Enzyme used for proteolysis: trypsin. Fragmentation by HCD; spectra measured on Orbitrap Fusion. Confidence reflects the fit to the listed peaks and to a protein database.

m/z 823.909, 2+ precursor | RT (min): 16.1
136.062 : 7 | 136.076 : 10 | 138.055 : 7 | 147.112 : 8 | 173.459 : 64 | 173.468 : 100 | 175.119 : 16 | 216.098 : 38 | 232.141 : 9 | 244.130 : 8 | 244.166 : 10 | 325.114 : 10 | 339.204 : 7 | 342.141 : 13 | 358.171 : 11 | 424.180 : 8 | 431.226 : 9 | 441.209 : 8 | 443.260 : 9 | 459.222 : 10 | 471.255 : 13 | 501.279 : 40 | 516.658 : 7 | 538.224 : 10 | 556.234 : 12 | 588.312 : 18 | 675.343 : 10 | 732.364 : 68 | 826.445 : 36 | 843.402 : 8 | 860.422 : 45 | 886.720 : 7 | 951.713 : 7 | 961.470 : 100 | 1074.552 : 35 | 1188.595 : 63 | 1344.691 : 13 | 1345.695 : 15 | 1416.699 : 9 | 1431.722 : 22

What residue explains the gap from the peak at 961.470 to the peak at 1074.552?
The match is leucine or isoleucine (L/I): gap 113.082, residue mass 113.084.

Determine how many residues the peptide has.
Residue count: 17.

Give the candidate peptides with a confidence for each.
SQSGVNITQGSSPATGR
Reliability: 99%
Close rivals: none found

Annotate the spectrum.
ion	m/z
y10	961.470
y8	732.364
y12	1188.595
y9	860.422
y5	501.279
b2	216.098
y11	1074.552
y15	1431.722
y6	588.312
y1	175.119
y14+i	1345.695
y14	1344.691
b4-18	342.141
b6-17	556.234
y8-17(2+)	358.171
y7	675.343
b5	459.222
a5	431.226
y2	232.141
b5-18	441.209
internal SGV	244.130
y9-17	843.402

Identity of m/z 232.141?
The annotation at m/z 232.141 is y2, which stands for the last 2 residues (GR), charge 1+.

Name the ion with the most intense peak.
m/z 961.470, ion y10, the last 10 residues (TQGSSPATGR), charge 1+.

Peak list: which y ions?
y1, y2, y5, y6, y7, y8, y9, y10, y11, y12, y14 and y15.